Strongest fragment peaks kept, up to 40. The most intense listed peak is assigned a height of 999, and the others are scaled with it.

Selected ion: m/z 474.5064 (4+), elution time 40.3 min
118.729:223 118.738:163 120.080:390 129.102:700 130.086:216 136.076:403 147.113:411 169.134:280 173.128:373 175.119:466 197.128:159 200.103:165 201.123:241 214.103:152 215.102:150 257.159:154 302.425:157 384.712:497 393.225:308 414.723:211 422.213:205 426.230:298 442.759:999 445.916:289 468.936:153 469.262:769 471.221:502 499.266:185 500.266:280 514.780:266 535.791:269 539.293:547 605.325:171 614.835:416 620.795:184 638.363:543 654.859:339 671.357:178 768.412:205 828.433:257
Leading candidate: AQGDVPVTVTVHDFPGKK
Estimated confidence: 90%
Close rivals: none in contention
Modifications: none; Elemental formula: C85H135N23O26; Calculated monoisotopic mass: 1893.9949 Da; Precursor error: +0.9 ppm; Bonds covered: 6 of 17; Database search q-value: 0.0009; Protein match: Complement C3 (C3, P01024); Residues: 49-66; Taxon: Homo sapiens; Precursor neutral mass: 1893.996 Da; Residues the ladder does not order: A1-Q2, G3-V5, P6-V7, T8-V9, T10-V11, H12-K17
What each peak is: 120.080 F immonium, 129.102 y1-H2O+, 130.086 y1-NH3+, 147.113 y1+, 200.103 b2+, 414.723 y7++, 471.221 b5+, 514.780 y9++, 614.835 y11++, 828.433 y7+

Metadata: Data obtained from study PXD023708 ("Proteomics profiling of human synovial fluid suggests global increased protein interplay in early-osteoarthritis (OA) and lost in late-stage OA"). The sample originates from Homo sapiens. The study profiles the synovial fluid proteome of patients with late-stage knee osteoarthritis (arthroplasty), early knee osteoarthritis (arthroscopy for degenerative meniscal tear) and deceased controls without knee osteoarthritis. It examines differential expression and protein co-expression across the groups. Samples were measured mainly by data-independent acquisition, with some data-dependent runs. The sample: material: synovial fluid; clinical group: knee osteoarthritis. Enzymatic digestion was performed using trypsin. The fragmentation method was HCD, and the measurements were made on Q Exactive HF-X.